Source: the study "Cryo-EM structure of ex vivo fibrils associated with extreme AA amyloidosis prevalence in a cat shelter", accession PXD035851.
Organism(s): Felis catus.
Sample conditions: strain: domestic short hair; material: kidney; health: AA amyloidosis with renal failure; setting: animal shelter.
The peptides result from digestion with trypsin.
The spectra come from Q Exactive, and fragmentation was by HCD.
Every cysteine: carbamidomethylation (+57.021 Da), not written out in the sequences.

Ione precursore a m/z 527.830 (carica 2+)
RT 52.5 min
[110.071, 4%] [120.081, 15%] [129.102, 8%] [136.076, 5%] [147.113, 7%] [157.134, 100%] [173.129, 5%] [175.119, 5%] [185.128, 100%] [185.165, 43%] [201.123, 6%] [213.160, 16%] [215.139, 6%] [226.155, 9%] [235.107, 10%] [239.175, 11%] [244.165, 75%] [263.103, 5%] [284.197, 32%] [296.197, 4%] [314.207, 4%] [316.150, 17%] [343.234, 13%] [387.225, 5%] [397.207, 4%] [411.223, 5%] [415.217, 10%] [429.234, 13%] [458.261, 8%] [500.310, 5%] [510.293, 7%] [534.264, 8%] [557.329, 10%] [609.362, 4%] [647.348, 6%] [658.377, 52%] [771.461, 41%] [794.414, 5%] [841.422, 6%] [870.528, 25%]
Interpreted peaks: {"147.11": "y(1)", "244.17": "y(2)", "343.23": "y(3)", "458.26": "y(4)", "557.33": "y(5)", "658.38": "y(6)", "771.46": "y(7)", "870.53": "y(8)", "185.13": "b(2)", "284.20": "b(3)", "129.10": "y(1)-H2O", "226.16": "y(2)-H2O", "157.13": "a(2)", "173.13": "int TV-CO", "185.17": "int LV-CO", "201.12": "int TV", "213.16": "int LV", "215.14": "int IT", "296.20": "int VIT-H2O", "314.21": "int VIT", "316.15": "int TVD", "411.22": "int VDVP", "415.22": "int TVDV", "429.23": "int ITVD"}
Peptide: ALVITVDVPK
Probability correct: 99%
Alternative assignments: none
Elemental formula: C49H87N11O14
Share of listed intensity explained: 85%
Cleavages seen: 8 of 9
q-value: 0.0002
Taxon: Felis catus
Measured neutral mass: 1053.645 Da
Stretches of unproven order: A1-L2